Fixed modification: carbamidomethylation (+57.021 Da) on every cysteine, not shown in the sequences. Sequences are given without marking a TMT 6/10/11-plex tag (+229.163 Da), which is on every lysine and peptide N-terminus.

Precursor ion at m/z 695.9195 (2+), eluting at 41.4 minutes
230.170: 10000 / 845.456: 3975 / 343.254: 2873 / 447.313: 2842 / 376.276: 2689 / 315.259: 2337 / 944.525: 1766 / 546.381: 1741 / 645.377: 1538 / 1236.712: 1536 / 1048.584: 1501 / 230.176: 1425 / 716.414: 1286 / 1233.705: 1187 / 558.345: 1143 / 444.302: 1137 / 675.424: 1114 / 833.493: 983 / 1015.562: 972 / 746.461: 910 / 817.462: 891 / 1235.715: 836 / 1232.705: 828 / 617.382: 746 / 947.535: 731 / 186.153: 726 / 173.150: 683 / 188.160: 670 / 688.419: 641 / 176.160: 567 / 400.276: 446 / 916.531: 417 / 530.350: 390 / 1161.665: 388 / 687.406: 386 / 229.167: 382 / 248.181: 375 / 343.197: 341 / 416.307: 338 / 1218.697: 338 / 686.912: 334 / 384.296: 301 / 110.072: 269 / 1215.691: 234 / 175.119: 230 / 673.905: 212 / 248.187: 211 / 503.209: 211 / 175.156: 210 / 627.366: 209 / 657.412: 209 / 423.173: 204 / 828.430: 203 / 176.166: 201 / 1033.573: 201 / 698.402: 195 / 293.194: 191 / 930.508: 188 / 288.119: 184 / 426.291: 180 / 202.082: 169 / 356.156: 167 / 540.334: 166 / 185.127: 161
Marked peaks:
| m/z | ion |
|---|---|
| 230.170 | tag ion |
| 845.456 | b6 |
| 343.254 | b1 |
| 447.313 | y2 |
| 376.276 | y1 |
| 315.259 | a1 |
| 944.525 | b7 |
| 546.381 | y3 |
| 645.377 | b4 |
| 1048.584 | y8 |
| 716.414 | b5 |
| 558.345 | b3 |
| 444.302 | b2 |
| 675.424 | y4 |
| 833.493 | y6 |
| 1015.562 | b8 |
| 746.461 | y5 |
| 817.462 | a6 |
| 617.382 | a4 |
| 947.535 | y7 |
| 688.419 | a5 |
| 916.531 | a7 |
| 530.350 | a3 |
| 687.406 | precursor-17^2+ |
| 416.307 | a2 |
| 686.912 | precursor-18^2+ |
| 627.366 | b4-18 |
| 657.412 | y4-18 |
| 828.430 | b6-17 |
| 698.402 | b5-18 |
| 930.508 | y7-17 |
| 288.119 | internal SAE |
| 426.291 | b2-18 |
| 202.082 | internal NS |
| 540.334 | b3-18 |
Interpretation: LTNSAEVAK
Match confidence: 0.99
Modifications: only the fixed ones
Chemical formula: C55[13C]8H109N13[15N]2O19
Error: +0.8 ppm
Matched intensity: 77%
Bond coverage: 8 of 8
From protein: Heat shock 70 kDa protein 14 (HSPA14, Q0VDF9)
Residues: 261-269
Protein's organism: Homo sapiens
Observed mass: 1389.824 Da

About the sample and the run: Organism(s): Homo sapiens. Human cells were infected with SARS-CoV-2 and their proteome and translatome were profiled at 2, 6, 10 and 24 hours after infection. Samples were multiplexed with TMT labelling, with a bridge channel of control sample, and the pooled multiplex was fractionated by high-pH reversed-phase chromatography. Conditions of this sample: run type: fraction series; material: cells; fraction: 4. Digestion: trypsin. For these measurements the instrument was Q Exactive HF and fragmentation was done by HCD.